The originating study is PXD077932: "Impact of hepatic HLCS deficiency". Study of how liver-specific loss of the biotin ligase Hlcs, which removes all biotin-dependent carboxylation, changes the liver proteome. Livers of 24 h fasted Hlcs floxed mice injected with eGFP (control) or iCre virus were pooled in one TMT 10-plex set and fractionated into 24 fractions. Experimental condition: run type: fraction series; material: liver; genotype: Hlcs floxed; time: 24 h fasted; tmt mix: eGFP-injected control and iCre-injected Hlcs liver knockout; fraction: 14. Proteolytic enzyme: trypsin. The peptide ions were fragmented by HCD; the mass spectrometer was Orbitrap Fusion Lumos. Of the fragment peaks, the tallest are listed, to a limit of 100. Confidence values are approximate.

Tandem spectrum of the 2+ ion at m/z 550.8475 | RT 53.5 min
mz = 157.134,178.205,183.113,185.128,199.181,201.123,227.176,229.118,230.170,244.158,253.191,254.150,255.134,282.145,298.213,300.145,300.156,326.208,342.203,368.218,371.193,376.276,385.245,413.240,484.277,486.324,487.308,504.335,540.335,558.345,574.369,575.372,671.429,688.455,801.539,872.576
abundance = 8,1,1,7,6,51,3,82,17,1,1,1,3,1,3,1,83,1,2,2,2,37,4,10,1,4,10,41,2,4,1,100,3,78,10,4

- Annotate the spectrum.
  y1 +K[+229.1629] 376.276, y2 +Q 504.335, y3 +A 575.372, y4 +I 688.455, y5 +I 801.539, y6 +A 872.576, b2 +DL 229.118, b3 +A 300.156, b4 +I 413.240, y2-H2O 486.324, y2-NH3 487.308, y3-NH3 558.345, y4-NH3 671.429, b3-H2O 282.145, a2 201.123, a4 385.245, internal LA-CO 157.134, internal LA 185.128, internal II-CO 199.181, internal II 227.176, internal LAI 298.213, intact tag 230.170

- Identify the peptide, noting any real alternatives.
  DLAIIAQK[+229.1629]
Probability: 0.99
Other possibilities: nothing close

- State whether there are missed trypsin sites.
  No.

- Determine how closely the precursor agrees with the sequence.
  Expected m/z 550.8475; deviation 0.0 ppm.

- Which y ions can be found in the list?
  y1, y2, y3, y4, y5 and y6.